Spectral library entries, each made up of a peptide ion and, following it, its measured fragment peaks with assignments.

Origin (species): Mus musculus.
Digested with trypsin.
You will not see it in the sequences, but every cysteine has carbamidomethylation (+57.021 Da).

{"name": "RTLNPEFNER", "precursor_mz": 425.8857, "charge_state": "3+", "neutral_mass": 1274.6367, "mzs": [101.071,102.055,110.072,112.087,113.071,115.086,120.081,129.066,129.102,130.050,130.065,130.086,136.076,141.102,145.096,147.113,157.108,157.133,158.092,159.091,169.134,173.128,175.119,182.080,185.127,187.144,197.108,197.128,199.071,199.108,200.103,201.122,204.132,212.818,215.139,216.098,225.123,226.119,227.103,233.130,239.112,242.149,244.092,258.150,275.207,287.629,288.203,294.181,296.134,298.102,302.124,303.178,303.650,304.160,304.655,313.186,315.129,315.165,329.672,343.244,345.172,354.176,371.240,376.187,384.870,386.202,387.184,390.540,393.707,396.186,409.208,418.203,435.271,440.261,457.287,485.282,486.273,489.276,502.299,519.254,520.242,537.265,547.728,565.272,573.267,590.294,591.278,603.332,608.302,676.304,694.315,711.377,713.355,720.355,751.366,755.343,774.489,791.359,845.530,860.434], "intensities": [12,11,17,5,5,6,63,31,71,5,7,24,28,5,9,41,5,15,5,10,12,5,29,5,5,17,5,100,6,11,19,6,5,4,52,12,12,4,10,14,5,5,7,8,7,5,6,50,8,5,5,14,5,7,6,4,18,4,6,7,5,6,15,9,4,5,8,7,8,7,31,11,8,7,5,60,14,5,5,8,24,23,5,50,6,11,14,6,87,17,13,5,6,4,6,4,5,5,6,8], "ann": ["","immonium E","","immonium R-NH3","","","immonium F","","","","","","","","","","y1-H2O","","y1-NH3","","","","y1","","","","","","","","","","","","","","","","","","","","","","","","","","","","","","","y2","","","","","","a3","","","b3","","","","y6-H2O²⁺","","","y6²⁺","","y3","","","a4","b4","","","","","","","","y4","","","","","","y5-H2O","y5","b6","","","","","","y6","",""]}
Assignment confidence: 0.99

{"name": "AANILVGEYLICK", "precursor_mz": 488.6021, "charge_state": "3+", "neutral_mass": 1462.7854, "mzs": [101.071,102.055,103.055,104.053,110.072,115.087,120.081,129.102,130.050,130.066,130.087,131.118,132.102,133.043,136.076,141.066,141.102,143.081,143.118,147.113,148.060,157.097,159.076,159.092,170.044,175.119,183.113,185.092,185.165,186.087,187.071,187.107,199.180,200.139,201.124,212.103,213.087,213.159,216.098,227.176,228.134,229.119,246.127,247.107,249.160,257.124,263.139,272.172,274.122,277.155,279.161,286.139,289.133,297.193,299.171,307.143,310.176,325.187,341.220,342.215,343.684,348.690,350.134,370.208,387.203,390.236,395.228,405.226,412.255,415.182,418.997,420.227,435.210,436.203,438.271,455.297,457.262,463.218,466.265,474.286,475.283,483.293,533.312,576.303,580.297,589.310,609.325,622.351,629.384,630.384,645.818,665.357,686.362,696.375,698.276,825.418,833.429,864.441,882.437,981.512], "intensities": [4,16,4,6,10,12,100,25,5,3,8,4,3,5,69,8,3,10,4,14,3,4,9,6,5,14,4,4,9,6,14,4,8,13,4,5,5,3,3,8,11,5,3,3,14,33,8,5,9,15,10,6,7,3,4,65,4,9,7,18,11,3,13,27,5,3,4,3,5,3,3,43,3,4,8,7,6,7,8,13,3,12,25,3,5,10,5,3,4,7,5,4,29,23,4,3,4,7,23,6], "ann": ["","immonium E","","","","a2","","y1-H2O","","","y1-NH3","","","immonium C(cam)","immonium Y","","","b2","","y1","","","","","","","","","","","","","","","","","","","","","","","","","","b3","","","","","","int. VGE","y2-H2O","","int. ANI","y2","","","int. NIL","a4","","y5²⁺","int. GEY","b4","int. LIC","int. YLI","","","int. ANIL","","","y3","","","","a5","","int. GEYL","b5-NH3","","","b5","y4","","","","","b7-NH3","","","","","","y5","","y6","","","y7","y8"]}
Assignment confidence: 0.99

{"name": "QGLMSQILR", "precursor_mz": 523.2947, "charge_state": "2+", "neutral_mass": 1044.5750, "mzs": [101.071,104.053,110.072,112.087,115.087,120.081,129.065,129.102,130.065,130.086,131.117,132.081,136.075,140.082,141.066,145.097,147.113,149.470,158.092,159.091,166.061,168.077,169.061,169.132,173.092,173.128,175.119,186.087,187.086,193.479,199.180,203.120,215.139,216.096,217.139,219.080,223.155,226.118,231.061,234.124,242.148,251.150,254.148,269.125,271.176,281.160,282.113,282.144,285.087,287.135,288.202,299.170,304.160,329.182,337.187,361.199,364.234,401.288,408.232,412.201,413.188,415.202,432.216,442.267,460.226,472.215,474.279,489.242,492.292,497.271,500.219,509.279,512.319,514.289,529.345,545.320,560.277,576.281,598.366,599.348,605.373,616.377,627.283,658.420,661.326,729.409,740.375,747.418,776.355,786.490,853.454,860.503,917.520], "intensities": [15,17,17,3,5,17,3,22,12,6,4,4,13,9,5,3,5,3,9,28,7,28,6,5,3,4,44,18,4,3,5,4,3,4,4,3,3,5,3,3,5,17,6,3,7,12,3,17,4,5,17,15,3,4,16,5,11,15,3,3,4,3,5,6,3,4,5,22,13,3,4,3,3,82,19,4,14,3,4,7,10,100,4,4,12,8,5,66,8,5,3,26,25], "ann": ["a1","immonium M","","immonium R-NH3","","","","","","","","","","","","","","","a2","","","b2-H2O","b2-NH3","","","","y1","b2","","","","","","int. SQ","","int. MS","","","","","int. QI","","","","a3","b3-H2O","","b3-NH3","","","y2","b3","","int. SQI","","","","y3","","b4-H2O","b4-NH3","","","int. SQIL","","","","","","","b5-NH3","","y4-NH3","precursor-H2O²⁺","y4","","","","y5-H2O","y5-NH3","","y5","","","","y6-H2O","b7-H2O","y6","","","b8-H2O","y7","y8"]}
Assignment confidence: 0.99

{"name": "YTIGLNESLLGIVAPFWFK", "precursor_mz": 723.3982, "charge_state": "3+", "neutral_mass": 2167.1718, "mzs": [102.055,110.071,120.081,129.102,130.086,136.076,143.118,147.113,159.092,169.097,171.113,185.165,192.102,199.180,201.123,213.159,217.134,223.108,228.134,237.123,244.091,245.128,247.107,265.118,270.180,283.144,284.197,294.181,306.160,313.114,316.165,331.124,334.153,341.219,360.190,362.694,403.211,414.198,417.211,431.208,435.224,452.250,474.250,480.260,481.271,482.261,501.239,502.242,520.313,527.282,530.297,548.307,550.281,568.810,578.276,596.300,597.289,601.316,610.320,614.308,617.329,621.319,627.327,645.327,649.313,662.344,709.387,710.376,727.400,748.376,771.419,777.406,779.426,791.396,792.412,795.418,810.441,842.405,843.386,850.458,860.414,861.406,878.424,879.444,894.486,897.497,955.492,956.478,973.494,991.509,997.532,1007.572,1030.531,1031.531,1048.523,1064.592,1110.619,1143.602,1161.619,1177.683], "intensities": [6,6,60,25,9,41,43,20,22,7,30,11,15,7,8,8,19,14,7,21,12,38,11,18,13,7,11,28,10,13,12,6,10,8,8,35,6,7,8,45,8,8,11,48,11,8,5,15,6,6,12,13,13,7,21,14,9,11,6,9,7,6,21,6,9,7,7,7,13,7,7,10,7,12,7,100,11,8,8,9,30,15,14,8,85,8,8,9,21,13,13,12,6,6,7,60,7,15,16,12], "ann": ["immonium E","","immonium F","y1-H2O","y1-NH3","immonium Y","int. IG-CO","y1","immonium W","int. AP","int. IG","int. IV-CO","","","int. SL","int. IV","int. PF-CO","","int. LN","a2","int. NE","int. PF","b2-H2O","b2","int. GIV","","int. IGL","y2","int. FW-CO","int. NES-H2O","int. APF","int. NES","int. FW","int. GIVA","b3-H2O","y5²⁺","","int. GLNE","b4-H2O","int. PFW","b4","","","y3","","","","int. APFW","a5","","b5-H2O","b5","","","int. PFWF","","","","","","","","y4","b6-NH3","","b6","","","","","","","","b7","","y6","","","","","b8-H2O","b8-NH3","b8","","y7","","","","b9-H2O","b9","","y8","","","","y9","","b11-H2O","b11","y10"]}
Assignment confidence: 0.99

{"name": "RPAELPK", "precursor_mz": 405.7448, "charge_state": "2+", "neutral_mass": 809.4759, "mzs": [101.071,101.108,102.055,104.053,110.072,112.087,115.087,116.071,120.081,126.055,129.066,129.102,130.086,131.081,131.118,136.076,141.102,143.081,147.113,155.082,157.109,157.133,158.093,159.077,159.091,159.112,166.061,167.081,169.097,171.113,173.129,175.119,185.091,185.165,186.124,191.084,195.087,201.123,212.102,219.149,220.108,223.155,226.118,226.155,229.119,232.140,237.135,240.135,242.150,244.165,249.160,258.146,261.157,267.164,272.173,276.157,294.157,301.187,303.215,341.182,349.162,357.252,358.210,376.226,388.200,395.191,397.230,420.239,422.170,426.247,439.223,448.228,454.240,458.747,459.254,473.242,529.772,534.261,539.330,554.306,555.309,560.287,564.254,567.325,568.336,569.277,588.312,591.312,592.311,626.337,654.384,673.365,674.329,679.302,680.298,682.395,696.325,697.323,698.363,819.441], "intensities": [7,7,14,5,34,6,6,4,37,4,4,100,27,6,7,34,8,15,44,6,7,5,7,4,4,9,6,5,5,4,8,33,8,4,5,9,5,8,8,14,4,5,8,20,5,6,16,7,5,53,7,10,4,4,6,5,5,5,12,5,4,4,12,4,6,4,4,5,4,6,6,16,63,11,4,4,4,6,36,5,7,6,13,90,13,5,5,10,11,5,5,6,5,11,14,16,5,12,7,7], "ann": ["","immonium K","immonium E","","","immonium R-NH3","","","","","","y1-H2O","y1-NH3","","","","","","y1","","","","","","","","","","","","","","","","","","","","","","","","","y2-H2O","","","b2-NH3","","","y2","","","","","","","","","","","","y3","","","","","precursor-NH3²⁺","","","a4","","","b4","","","","","","a5","","","","","b5","","","","","","","y6","","","","","","","","",""]}
Assignment confidence: 0.95